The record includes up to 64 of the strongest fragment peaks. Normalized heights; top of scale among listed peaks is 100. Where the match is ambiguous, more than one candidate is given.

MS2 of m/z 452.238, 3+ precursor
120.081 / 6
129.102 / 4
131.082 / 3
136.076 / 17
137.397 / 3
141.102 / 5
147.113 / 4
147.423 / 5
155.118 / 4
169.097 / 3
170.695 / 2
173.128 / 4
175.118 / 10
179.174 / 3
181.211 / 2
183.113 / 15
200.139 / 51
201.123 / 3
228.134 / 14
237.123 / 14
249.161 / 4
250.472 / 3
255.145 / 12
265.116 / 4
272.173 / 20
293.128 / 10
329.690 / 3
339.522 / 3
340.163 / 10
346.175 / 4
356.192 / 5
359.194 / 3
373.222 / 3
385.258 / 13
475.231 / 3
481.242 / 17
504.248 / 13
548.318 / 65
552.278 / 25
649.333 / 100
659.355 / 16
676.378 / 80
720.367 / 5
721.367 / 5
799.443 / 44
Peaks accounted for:
147.113	y1
481.242	y4
552.278	y5
649.333	y6
720.367	y7
359.194	b4
129.102	y1-18
504.248	b5-18
131.082	a2
340.163	internal-PAGN
136.076	immonium Y
Peptide matches:
  GTVTYIAPAGNYK - 0.99
Modified residues: none | Calculated mass: 1353.6929 Da | Backbone bonds with an ion: 6 of 12 | Measured neutral mass: 1353.692 Da

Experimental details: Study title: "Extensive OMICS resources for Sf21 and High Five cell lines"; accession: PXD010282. The study's record names Spodoptera frugiperda and Trichoplusia ni. Conditions of this sample: strain: High Five; material: cells; extract: tryptic peptides, high pH reversed-phase prefractionated; method: MaxQuant Andromeda peak list, HCD FTMS. Peptides were generated by digestion with trypsin. Peaks come from MaxQuant's processed lists, in which most multiply charged fragments are given as 1+.